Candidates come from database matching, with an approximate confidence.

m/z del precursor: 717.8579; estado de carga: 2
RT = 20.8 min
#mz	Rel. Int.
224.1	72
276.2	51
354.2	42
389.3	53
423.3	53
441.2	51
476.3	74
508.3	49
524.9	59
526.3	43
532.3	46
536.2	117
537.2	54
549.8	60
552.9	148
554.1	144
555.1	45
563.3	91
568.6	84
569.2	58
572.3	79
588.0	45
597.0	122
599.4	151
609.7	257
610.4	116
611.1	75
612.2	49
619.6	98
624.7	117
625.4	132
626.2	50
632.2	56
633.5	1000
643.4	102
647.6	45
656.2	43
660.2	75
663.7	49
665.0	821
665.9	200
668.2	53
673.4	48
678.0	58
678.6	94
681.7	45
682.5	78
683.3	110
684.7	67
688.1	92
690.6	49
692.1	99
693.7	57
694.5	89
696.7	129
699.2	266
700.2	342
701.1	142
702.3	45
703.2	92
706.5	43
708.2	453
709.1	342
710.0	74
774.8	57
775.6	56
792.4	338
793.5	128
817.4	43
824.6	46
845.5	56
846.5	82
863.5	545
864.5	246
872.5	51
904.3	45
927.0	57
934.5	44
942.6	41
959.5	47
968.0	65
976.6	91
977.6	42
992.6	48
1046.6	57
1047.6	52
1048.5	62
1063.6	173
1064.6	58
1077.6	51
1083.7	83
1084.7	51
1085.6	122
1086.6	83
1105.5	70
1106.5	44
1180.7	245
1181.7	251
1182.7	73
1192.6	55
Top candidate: ELESLANDSSLTR (confident, 99%)
Calculated mass: 1433.6998 Da; Mass error: +1.0 ppm; Cleavages seen: 10 of 12; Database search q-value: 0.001; Protein match: Chaperonin HSP60, mitochondrial (LINJ_36_2140, A4IDH5); Protein positions: 435-447; Protein's organism: Leishmania infantum; Precursor neutral mass: 1433.701 Da; Residues the ladder does not order: E1-L2, T12-R13
Peak annotations:
  276.2 y2
  354.2 b3-H2O
  389.3 y3
  441.2 b4-H2O
  476.3 y4
  563.3 y5
  572.3 b5
  597.0 y11++
  625.4 b6-H2O
  626.2 b6-H2O isotope
  643.4 b6
  678.6 y6
  792.4 y7
  793.5 y7 isotope
  845.5 y8-H2O
  846.5 y8-NH3
  863.5 y8
  864.5 y8 isotope
  872.5 b8
  976.6 y9
  977.6 y9 isotope
  1063.6 y10
  1064.6 y10 isotope
  1192.6 y11

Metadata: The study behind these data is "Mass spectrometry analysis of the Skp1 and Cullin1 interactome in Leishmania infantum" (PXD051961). Organism: Leishmania infantum. The protease here was trypsin. Peptides were fragmented with CID and the spectra were recorded on LTQ Orbitrap Velos. Fragment m/z values are accurate only to about 0.5.